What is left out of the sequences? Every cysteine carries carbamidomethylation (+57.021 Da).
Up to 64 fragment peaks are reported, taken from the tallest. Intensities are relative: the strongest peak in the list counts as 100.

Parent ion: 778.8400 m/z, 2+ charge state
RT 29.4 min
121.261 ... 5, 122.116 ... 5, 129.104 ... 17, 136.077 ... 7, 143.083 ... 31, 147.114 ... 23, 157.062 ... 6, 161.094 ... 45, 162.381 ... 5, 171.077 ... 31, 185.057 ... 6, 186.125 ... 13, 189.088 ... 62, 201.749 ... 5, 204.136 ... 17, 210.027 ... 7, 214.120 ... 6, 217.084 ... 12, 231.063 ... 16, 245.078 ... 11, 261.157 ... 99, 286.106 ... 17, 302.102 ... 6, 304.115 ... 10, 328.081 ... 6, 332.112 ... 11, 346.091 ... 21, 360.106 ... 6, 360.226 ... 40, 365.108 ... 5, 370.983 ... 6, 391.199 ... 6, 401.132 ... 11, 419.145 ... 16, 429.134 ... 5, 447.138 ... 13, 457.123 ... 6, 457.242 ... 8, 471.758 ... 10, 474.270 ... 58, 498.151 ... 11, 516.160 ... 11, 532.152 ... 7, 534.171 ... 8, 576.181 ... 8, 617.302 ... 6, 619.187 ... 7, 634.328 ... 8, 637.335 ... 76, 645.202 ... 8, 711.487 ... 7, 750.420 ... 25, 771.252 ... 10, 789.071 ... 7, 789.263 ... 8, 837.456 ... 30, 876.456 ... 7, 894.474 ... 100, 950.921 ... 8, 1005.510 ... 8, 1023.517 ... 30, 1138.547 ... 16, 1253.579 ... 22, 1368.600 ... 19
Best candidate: STDDDEGSIYNVGGK, probability 0.99
PTMs: none | Formula: C63H97N17O29 | Theoretical neutral mass: 1555.6638 Da | Intensity explained: 84% | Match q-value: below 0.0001 | Protein: Conserved oligomeric Golgi complex subunit 8 (LOC113498439, A0A7E5W0T4) | Taxon: Trichoplusia ni | Residues the ladder does not order: S1-T2
Peak annotations:
121.261 ... 5 "?", 122.116 ... 5 "?", 129.104 ... 17 "y1-H2O", 136.077 ... 7 "Imm-Y", 143.083 ... 31 "?", 147.114 ... 23 "y1", 157.062 ... 6 "?", 161.094 ... 45 "a2", 162.381 ... 5 "?", 171.077 ... 31 "b2-H2O", 185.057 ... 6 "?", 186.125 ... 13 "y2-H2O", 189.088 ... 62 "b2", 201.749 ... 5 "?", 204.136 ... 17 "y2", 210.027 ... 7 "?", 214.120 ... 6 "int. NV", 217.084 ... 12 "int. TD", 231.063 ... 16 "int. DD", 245.078 ... 11 "int. DE", 261.157 ... 99 "y3", 286.106 ... 17 "b3-H2O", 302.102 ... 6 "int. DEG", 304.115 ... 10 "b3", 328.081 ... 6 "?", 332.112 ... 11 "int. TDD", 346.091 ... 21 "int. DDD", 360.106 ... 6 "int. DDE", 360.226 ... 40 "y4", 365.108 ... 5 "?", 370.983 ... 6 "?", 391.199 ... 6 "int. IYN", 401.132 ... 11 "b4-H2O", 419.145 ... 16 "b4", 429.134 ... 5 "?", 447.138 ... 13 "int. TDDD", 457.123 ... 6 "?", 457.242 ... 8 "y5-NH3", 471.758 ... 10 "?", 474.270 ... 58 "y5", 498.151 ... 11 "?", 516.160 ... 11 "b5-H2O", 532.152 ... 7 "?", 534.171 ... 8 "b5", 576.181 ... 8 "?", 617.302 ... 6 "?", 619.187 ... 7 "?", 634.328 ... 8 "?", 637.335 ... 76 "y6", 645.202 ... 8 "b6-H2O", 711.487 ... 7 "?", 750.420 ... 25 "y7", 771.252 ... 10 "?", 789.071 ... 7 "?", 789.263 ... 8 "b8-H2O", 837.456 ... 30 "y8", 876.456 ... 7 "y9-H2O", 894.474 ... 100 "y9", 950.921 ... 8 "?", 1005.510 ... 8 "y10-H2O", 1023.517 ... 30 "y10", 1138.547 ... 16 "y11", 1253.579 ... 22 "y12", 1368.600 ... 19 "y13"

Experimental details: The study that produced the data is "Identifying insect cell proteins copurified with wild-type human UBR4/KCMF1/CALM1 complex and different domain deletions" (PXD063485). The sample material stems from Trichoplusia ni. Sample conditions: strain: High Five cells; material: purified recombinant human UBR4/KCMF1/CALM1 complex with copurified insect proteins; extract: HisTrap affinity and size-exclusion purification. Digestion: trypsin. Acquired on Orbitrap Exploris 480 with HCD.